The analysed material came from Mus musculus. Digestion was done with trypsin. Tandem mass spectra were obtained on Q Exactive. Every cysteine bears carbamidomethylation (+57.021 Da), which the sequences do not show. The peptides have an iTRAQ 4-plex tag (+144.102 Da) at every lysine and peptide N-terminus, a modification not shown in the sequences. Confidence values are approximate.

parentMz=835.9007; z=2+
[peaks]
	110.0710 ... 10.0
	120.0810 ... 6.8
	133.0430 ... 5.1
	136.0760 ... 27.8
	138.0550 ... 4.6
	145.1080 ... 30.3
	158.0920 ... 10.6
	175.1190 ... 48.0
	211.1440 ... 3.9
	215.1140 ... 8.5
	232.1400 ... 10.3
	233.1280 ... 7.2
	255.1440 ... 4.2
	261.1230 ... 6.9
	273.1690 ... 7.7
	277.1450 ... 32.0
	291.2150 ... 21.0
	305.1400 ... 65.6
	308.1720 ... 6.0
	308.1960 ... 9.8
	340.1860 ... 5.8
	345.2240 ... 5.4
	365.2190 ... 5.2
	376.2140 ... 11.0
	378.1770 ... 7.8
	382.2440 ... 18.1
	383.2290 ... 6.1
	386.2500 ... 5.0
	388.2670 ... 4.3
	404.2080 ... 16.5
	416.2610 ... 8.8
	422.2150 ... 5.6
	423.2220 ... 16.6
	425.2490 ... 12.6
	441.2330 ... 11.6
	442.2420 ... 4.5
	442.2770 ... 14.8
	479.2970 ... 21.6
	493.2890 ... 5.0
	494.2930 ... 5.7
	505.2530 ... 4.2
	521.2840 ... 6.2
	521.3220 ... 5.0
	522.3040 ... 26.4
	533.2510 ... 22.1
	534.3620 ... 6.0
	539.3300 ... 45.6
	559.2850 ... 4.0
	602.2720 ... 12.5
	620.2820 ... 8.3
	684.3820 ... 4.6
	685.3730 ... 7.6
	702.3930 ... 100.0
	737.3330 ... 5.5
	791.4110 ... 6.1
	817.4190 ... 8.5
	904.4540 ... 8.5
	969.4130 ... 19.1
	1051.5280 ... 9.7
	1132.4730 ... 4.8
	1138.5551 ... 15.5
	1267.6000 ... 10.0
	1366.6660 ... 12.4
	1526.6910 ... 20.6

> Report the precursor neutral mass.
Neutral mass: 1669.787 Da; formula: (m/z − 1.00728) × 2.

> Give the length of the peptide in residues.
13 amino acid residues.

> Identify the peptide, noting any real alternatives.
CVESFSDYPPLGR (firm, 99%)

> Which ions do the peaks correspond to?
175.1190 y1, 232.1400 y2, 345.2240 y3, 442.2770 y4, 539.3300 y5, 702.3930 y6, 817.4190 y7, 904.4540 y8, 1051.5280 y9, 1138.5551 y10, 1267.6000 y11, 1366.6660 y12, 305.1400 b1, 404.2080 b2, 533.2510 b3, 620.2820 b4, 969.4130 b7, 1132.4730 b8, 158.0920 y1-NH3, 215.1140 y2-NH3, 425.2490 y4-NH3, 522.3040 y5-NH3, 685.3730 y6-NH3, 602.2720 b4-H2O, 277.1450 a1, 376.2140 a2, 505.2530 a3, 211.1440 int PL, 233.1280 int YP-CO, 261.1230 int YP, 308.1960 int PPL, 365.2190 int PPLG, 120.0810 immonium F, 133.0430 immonium C(cam), 136.0760 immonium Y, 145.1080 whole tag